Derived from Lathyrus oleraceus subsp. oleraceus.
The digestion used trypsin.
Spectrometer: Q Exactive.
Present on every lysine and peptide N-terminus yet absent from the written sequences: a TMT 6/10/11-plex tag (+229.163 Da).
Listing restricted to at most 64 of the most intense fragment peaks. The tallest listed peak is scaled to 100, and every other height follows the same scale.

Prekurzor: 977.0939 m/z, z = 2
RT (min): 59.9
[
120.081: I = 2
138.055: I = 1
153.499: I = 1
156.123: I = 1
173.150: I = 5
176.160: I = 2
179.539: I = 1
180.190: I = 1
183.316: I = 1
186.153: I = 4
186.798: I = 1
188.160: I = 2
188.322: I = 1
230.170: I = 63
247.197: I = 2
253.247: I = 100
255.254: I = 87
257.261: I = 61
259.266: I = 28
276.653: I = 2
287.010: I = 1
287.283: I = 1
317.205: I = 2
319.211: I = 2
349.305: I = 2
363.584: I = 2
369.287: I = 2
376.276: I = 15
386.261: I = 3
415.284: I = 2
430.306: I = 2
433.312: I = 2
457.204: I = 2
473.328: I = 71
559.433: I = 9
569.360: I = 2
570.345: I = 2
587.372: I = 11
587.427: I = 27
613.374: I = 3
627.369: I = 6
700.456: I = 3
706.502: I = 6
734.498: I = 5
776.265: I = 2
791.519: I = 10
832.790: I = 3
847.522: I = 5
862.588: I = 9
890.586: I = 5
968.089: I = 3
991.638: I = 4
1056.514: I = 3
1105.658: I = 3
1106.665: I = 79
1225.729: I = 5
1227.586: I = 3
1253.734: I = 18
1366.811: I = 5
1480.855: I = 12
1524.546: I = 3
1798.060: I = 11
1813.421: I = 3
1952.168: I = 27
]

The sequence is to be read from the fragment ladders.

The precursor at m/z 977.0939, charge 2+, has a neutral mass of 1952.173 Da.

Reading from the C-terminal end, the y series starts at water plus a proton (19.018):
y1 376.276: +357.258 = K(+229.16)
y2 473.328: +97.052 = P
y3 587.372: +114.044 = N
y4 700.456: +113.084 = L/I
y5 847.522: +147.066 = F
Between the last y ion and the whole peptide (MH+): 1105.66 = an open gap

From a start of one proton (1.007), the b ions read from the N-terminal end:
b1 587.427: +586.420 = K(+229.16) with the terminal +229.16
b2 734.498: +147.071 = F
b3 791.519: +57.021 = G
b4 890.586: +99.067 = V
b5 991.638: +101.052 = T
b6 1106.665: +115.027 = D
b7 1253.734: +147.069 = F
b8 1366.811: +113.077 = L/I
b9 1480.855: +114.044 = N
Subtract the last b ion from the whole peptide (MH+, less water): 454.31 = a gap, perhaps K(+229.16) + P

The peptide assignment is KFGVTDFINPK, for which the calculated mass is 1952.170 Da. The steps do not tell L from I, so the letters chosen there are not shown by the ladders.

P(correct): 99%
Assigned peaks: 1106.665: b6, 473.328: y2, 230.170: intact tag, 587.427: b1, 1253.734: b7, 376.276: y1, 1480.855: b9, 587.372: y3, 791.519: b3, 862.588: a4, 559.433: a1, 627.369: b7²⁺, 706.502: a2, 734.498: b2, 890.586: b4, 1366.811: b8, 847.522: y5, 1225.729: a7, 991.638: b5, 968.089: parent-H2O²⁺, 700.456: y4, 569.360: y3-H2O, 570.345: y3-NH3, 120.081: immonium F